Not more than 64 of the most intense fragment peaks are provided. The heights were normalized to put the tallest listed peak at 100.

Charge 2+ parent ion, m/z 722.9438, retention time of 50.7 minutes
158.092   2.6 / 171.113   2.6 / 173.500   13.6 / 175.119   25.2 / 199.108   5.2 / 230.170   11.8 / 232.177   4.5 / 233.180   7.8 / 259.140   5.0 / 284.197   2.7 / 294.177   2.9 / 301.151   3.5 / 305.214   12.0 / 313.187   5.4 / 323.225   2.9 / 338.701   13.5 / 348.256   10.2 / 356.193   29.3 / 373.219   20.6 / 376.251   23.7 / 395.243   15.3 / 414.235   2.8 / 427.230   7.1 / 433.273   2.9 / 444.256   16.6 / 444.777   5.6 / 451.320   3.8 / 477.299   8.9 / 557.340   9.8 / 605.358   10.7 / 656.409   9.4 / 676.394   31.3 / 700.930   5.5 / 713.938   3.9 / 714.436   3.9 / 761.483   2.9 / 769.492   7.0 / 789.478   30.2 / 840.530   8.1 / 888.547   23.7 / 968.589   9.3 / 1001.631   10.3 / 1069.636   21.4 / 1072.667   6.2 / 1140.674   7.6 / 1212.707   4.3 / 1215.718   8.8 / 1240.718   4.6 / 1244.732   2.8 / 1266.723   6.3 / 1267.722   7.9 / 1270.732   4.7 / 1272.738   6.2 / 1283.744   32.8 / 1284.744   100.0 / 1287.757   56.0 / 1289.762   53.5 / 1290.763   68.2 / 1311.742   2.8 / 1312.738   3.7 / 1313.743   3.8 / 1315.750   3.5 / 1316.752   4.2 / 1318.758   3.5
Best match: (tmtpro)-ATQALVLAPTR
Confidence: firm
Modifications: a TMTpro tag on the N-terminus
Theoretical neutral mass: 1443.8734 Da
Precursor error: -0.2 ppm
Share of listed intensity explained: 43%
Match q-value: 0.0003
Organism: Rattus norvegicus
Measured neutral mass: 1443.873 Da
Order not fixed by the main ion series: P9-T10
Peak annotations:
158.092   2.6 [y1-NH3] / 171.113   2.6 [?] / 173.500   13.6 [?] / 175.119   25.2 [y1] / 199.108   5.2 [?] / 230.170   11.8 [?] / 232.177   4.5 [?] / 233.180   7.8 [?] / 259.140   5.0 [y2-NH3] / 284.197   2.7 [int ALV] / 294.177   2.9 [?] / 301.151   3.5 [int TQA] / 305.214   12.0 [intact tag] / 313.187   5.4 [int QAL] / 323.225   2.9 [?] / 338.701   13.5 [?] / 348.256   10.2 [a1] / 356.193   29.3 [y3-NH3] / 373.219   20.6 [y3] / 376.251   23.7 [b1] / 395.243   15.3 [?] / 414.235   2.8 [int TQAL] / 427.230   7.1 [y4-NH3] / 433.273   2.9 [?] / 444.256   16.6 [y4] / 444.777   5.6 [?] / 451.320   3.8 [?] / 477.299   8.9 [b2] / 557.340   9.8 [y5] / 605.358   10.7 [b3] / 656.409   9.4 [y6] / 676.394   31.3 [b4] / 700.930   5.5 [?] / 713.938   3.9 [precursor-H2O²⁺] / 714.436   3.9 [precursor-NH3²⁺] / 761.483   2.9 [a5] / 769.492   7.0 [y7] / 789.478   30.2 [b5] / 840.530   8.1 [y8] / 888.547   23.7 [b6] / 968.589   9.3 [y9] / 1001.631   10.3 [b7] / 1069.636   21.4 [y10] / 1072.667   6.2 [b8] / 1140.674   7.6 [?] / 1212.707   4.3 [?] / 1215.718   8.8 [?] / 1240.718   4.6 [?] / 1244.732   2.8 [?] / 1266.723   6.3 [?] / 1267.722   7.9 [?] / 1270.732   4.7 [?] / 1272.738   6.2 [?] / 1283.744   32.8 [?] / 1284.744   100.0 [?] / 1287.757   56.0 [?] / 1289.762   53.5 [?] / 1290.763   68.2 [?] / 1311.742   2.8 [?] / 1312.738   3.7 [?] / 1313.743   3.8 [?] / 1315.750   3.5 [?] / 1316.752   4.2 [?] / 1318.758   3.5 [?]

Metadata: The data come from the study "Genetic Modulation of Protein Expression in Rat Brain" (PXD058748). Sample source (organism): Rattus norvegicus. Conditions of this sample: material: whole brain. Enzyme used for proteolysis: trypsin. MS/MS on Orbitrap Fusion, fragmentation by HCD.